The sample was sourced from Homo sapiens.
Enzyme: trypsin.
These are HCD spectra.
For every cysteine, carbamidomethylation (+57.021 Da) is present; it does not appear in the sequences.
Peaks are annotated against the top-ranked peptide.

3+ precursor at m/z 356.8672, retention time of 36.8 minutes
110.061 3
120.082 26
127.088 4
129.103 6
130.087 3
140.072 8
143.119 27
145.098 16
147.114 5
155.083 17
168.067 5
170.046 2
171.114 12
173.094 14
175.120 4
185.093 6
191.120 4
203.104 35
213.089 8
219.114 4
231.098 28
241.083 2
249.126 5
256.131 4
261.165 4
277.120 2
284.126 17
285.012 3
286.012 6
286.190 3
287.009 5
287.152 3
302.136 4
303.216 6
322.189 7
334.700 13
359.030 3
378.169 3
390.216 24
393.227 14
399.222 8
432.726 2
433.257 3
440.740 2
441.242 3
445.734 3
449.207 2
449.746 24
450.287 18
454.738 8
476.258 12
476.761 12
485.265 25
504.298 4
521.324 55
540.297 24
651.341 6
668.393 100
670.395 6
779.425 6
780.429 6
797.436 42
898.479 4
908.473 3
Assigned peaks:
| m/z | ion |
|---|---|
| 147.114 | y1 |
| 303.216 | y2 |
| 450.287 | y3 |
| 521.324 | y4 |
| 261.165 | y4 2+ |
| 668.393 | y5 |
| 334.700 | y5 2+ |
| 797.436 | y6 |
| 399.222 | y6 2+ |
| 898.479 | y7 |
| 449.746 | y7 2+ |
| 485.265 | y8 2+ |
| 171.114 | b2 |
| 129.103 | y1-H2O |
| 130.087 | y1-NH3 |
| 286.190 | y2-NH3 |
| 433.257 | y3-NH3 |
| 504.298 | y4-NH3 |
| 779.425 | y6-H2O |
| 390.216 | y6-H2O 2+ |
| 440.740 | y7-H2O 2+ |
| 476.258 | y8-H2O 2+ |
| 143.119 | a2 |
| 145.098 | internal-AT-CO |
| 155.083 | internal-AT-H2O |
| 173.094 | internal-AT |
| 191.120 | internal-FA-CO |
| 203.104 | internal-TE-CO |
| 213.089 | internal-TE-H2O |
| 219.114 | internal-FA |
| 231.098 | internal-TE |
| 249.126 | internal-EF-CO |
| 277.120 | internal-EF |
| 284.126 | internal-ATE-H2O |
| 302.136 | internal-ATE |
| 378.169 | internal-TEF |
| 449.207 | internal-ATEF |
| 120.082 | imm(F) |
| 441.242 | y7-H2O 2+ iso1 |
| 476.761 | y8-H2O 2+ iso1 |
Putative peptide: VATEFAFRK
Assignment confidence: confident, 99%
Modifications: none
Bond coverage: 8 of 8
Protein match: Tektin-2 (TEKT2, Q9UIF3)
Taxon: Homo sapiens
Order not fixed by the main ion series: none